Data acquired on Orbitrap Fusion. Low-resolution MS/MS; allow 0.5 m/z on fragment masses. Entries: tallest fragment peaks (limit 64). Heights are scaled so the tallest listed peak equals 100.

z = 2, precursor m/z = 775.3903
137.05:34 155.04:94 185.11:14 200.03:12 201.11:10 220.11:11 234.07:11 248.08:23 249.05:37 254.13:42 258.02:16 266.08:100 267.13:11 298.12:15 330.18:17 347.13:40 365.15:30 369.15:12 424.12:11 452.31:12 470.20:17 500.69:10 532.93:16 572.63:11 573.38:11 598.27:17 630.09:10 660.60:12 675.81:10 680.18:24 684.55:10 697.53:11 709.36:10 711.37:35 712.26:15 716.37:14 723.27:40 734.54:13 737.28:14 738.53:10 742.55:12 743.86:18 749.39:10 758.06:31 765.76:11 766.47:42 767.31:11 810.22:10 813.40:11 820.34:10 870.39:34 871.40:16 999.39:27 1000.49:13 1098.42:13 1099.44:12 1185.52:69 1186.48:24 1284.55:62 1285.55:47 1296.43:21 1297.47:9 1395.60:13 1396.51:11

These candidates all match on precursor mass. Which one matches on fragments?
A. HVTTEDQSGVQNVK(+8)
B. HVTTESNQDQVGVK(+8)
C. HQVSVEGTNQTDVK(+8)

Answer: C (HQVSVEGTNQTDVK(+8)). Number of matched b and y ions: 4 for A, 4 for B and 20 for C.

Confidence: 0.99
Ions assigned: 137.05: y1-18 | 155.04: y1 | 248.08: b2-18 | 249.05: b2-17 | 254.13: y2 | 266.08: b2 | 347.13: b3-18 | 365.15: b3 | 369.15: y3 | 424.12: a4 | 452.31: b4 | 470.20: y4 | 598.27: y5 | 680.18: b6 | 737.28: b7 | 766.47: precursor-18(2+) | 813.40: y7 | 820.34: b8-18 | 870.39: y8 | 871.40: y8 13C | 999.39: y9 | 1000.49: y9 13C | 1098.42: y10 | 1185.52: y11 | 1186.48: y11 13C | 1284.55: y12 | 1285.55: y12 13C | 1296.43: b12 | 1297.47: b12 13C | 1395.60: b13 | 1396.51: b13 13C